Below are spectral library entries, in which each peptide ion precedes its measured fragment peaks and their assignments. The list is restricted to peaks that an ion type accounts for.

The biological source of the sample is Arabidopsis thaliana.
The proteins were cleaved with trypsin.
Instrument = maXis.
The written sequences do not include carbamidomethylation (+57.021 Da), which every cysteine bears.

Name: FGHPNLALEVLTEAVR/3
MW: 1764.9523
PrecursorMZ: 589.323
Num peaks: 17
257.156 8 y2-NH3
342.155 17 b3
345.225 10 y3
474.265 26 y4
553.247 8 b5
575.314 100 y5
666.337 34 b6
671.384 25 y6-NH3
688.399 40 y6
702.372 12 b13-H2O++
709.374 13 a7
737.373 45 b7
787.460 36 y7
850.460 29 b8
916.514 15 y8
979.496 56 b9
1078.571 17 b10
Probability: 0.99